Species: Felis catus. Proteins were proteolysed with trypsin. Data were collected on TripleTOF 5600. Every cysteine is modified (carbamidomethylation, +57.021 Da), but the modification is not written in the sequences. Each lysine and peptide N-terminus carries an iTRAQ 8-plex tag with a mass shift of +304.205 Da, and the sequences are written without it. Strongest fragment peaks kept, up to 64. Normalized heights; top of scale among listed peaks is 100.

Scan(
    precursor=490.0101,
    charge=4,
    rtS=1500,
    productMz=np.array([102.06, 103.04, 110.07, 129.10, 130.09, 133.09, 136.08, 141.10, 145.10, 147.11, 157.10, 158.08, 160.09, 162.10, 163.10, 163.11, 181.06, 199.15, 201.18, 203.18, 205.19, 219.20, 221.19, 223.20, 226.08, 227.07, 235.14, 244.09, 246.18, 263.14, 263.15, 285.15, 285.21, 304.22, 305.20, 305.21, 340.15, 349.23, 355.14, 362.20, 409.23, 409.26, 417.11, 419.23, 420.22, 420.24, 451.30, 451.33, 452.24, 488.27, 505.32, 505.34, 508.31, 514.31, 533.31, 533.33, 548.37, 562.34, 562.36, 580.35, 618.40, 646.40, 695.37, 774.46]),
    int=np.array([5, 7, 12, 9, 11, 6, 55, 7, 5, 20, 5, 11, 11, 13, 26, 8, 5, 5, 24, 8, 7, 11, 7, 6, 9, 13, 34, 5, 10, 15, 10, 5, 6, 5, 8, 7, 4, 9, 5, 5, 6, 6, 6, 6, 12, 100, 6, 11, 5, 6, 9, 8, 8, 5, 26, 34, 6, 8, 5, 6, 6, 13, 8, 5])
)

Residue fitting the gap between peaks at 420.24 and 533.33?
The gap comes to 113.09. The residue that fits is leucine or isoleucine (L/I), residue mass 113.08.

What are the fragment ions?
451.33  y1
580.35  y2
695.37  y3
420.24  b1
533.33  b2
646.40  b3
774.46  b4
562.34  y2-H2O
505.34  a2
618.40  a3
305.21  whole tag

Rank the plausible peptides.
DLIQDQNMDEK (0.98)

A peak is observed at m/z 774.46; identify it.
The identity of the m/z 774.46 peak is b4: the first 4 residues (DLIQ), charge 1+.

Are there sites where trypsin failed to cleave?
None present.